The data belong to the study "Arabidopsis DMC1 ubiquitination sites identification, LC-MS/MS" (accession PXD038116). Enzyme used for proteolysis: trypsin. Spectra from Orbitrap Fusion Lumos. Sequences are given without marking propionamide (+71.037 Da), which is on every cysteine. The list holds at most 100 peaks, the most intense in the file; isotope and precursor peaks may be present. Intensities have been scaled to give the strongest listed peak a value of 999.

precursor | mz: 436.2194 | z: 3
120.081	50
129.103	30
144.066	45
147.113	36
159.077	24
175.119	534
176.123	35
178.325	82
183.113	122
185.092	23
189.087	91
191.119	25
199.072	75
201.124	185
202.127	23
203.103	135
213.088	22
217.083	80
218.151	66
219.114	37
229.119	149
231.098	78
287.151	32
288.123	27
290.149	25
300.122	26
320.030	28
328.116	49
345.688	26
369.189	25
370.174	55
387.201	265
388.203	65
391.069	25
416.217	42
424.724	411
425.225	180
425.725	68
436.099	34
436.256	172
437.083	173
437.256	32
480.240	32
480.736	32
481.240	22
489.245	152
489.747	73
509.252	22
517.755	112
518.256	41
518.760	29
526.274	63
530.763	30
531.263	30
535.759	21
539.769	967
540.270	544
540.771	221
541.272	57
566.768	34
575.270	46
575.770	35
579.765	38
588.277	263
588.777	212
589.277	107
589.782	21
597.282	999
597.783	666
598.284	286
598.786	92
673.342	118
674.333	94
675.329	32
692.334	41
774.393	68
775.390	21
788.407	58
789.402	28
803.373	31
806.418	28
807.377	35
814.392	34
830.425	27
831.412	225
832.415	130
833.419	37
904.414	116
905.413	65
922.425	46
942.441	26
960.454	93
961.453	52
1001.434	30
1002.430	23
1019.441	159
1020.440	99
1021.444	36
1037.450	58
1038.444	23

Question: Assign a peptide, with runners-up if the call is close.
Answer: IDTEGTFRPDR
Probability correct: 99%

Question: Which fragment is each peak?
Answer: Imm-F 120.081; int(GT) 159.077; y1 175.119; y1+i 176.123; int(PD-CO) 185.092; int(DT-CO) 189.087; int(DT-H2O) 199.072; a2 201.124; a2+i 202.127; int(TE-CO) 203.103; int(PD) 213.088; int(DT) 217.083; b2 229.119; int(TE) 231.098; y2 290.149; y5(2+) 345.688; y3-H2O 369.189; y3-NH3 370.174; y3 387.201; y3+i 388.203; y7(2+) 424.724; y7(2+)+i 425.225; y7(2+)+2i 425.725; y8-H2O(2+) 480.240; y8(2+) 489.245; y8(2+)+i 489.747; b9(2+) 509.252; y4-NH3 526.274; y9-H2O(2+) 530.763; y9-H2O(2+)+i 531.263; y9(2+) 539.769; y9(2+)+i 540.270; y9(2+)+2i 540.771; y9(2+)+3i 541.272; b10(2+) 566.768; y10-H2O(2+) 588.277; y10-H2O(2+)+i 588.777; y10-H2O(2+)+2i 589.277; y10-H2O(2+)+3i 589.782; y10(2+) 597.282; y10(2+)+i 597.783; y10(2+)+2i 598.284; y10(2+)+3i 598.786; y5-NH3 673.342; y6-NH3 774.393; y6-NH3+i 775.390; y7-H2O 830.425; y7-NH3 831.412; y7-NH3+i 832.415; y7-NH3+2i 833.419; y8-NH3 960.454; y8-NH3+i 961.453

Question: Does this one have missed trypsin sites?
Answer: No site was missed.

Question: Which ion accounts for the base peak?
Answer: The peak at m/z 597.282 is assigned to y10(2+), which represents the last 10 residues (DTEGTFRPDR), charge 2+.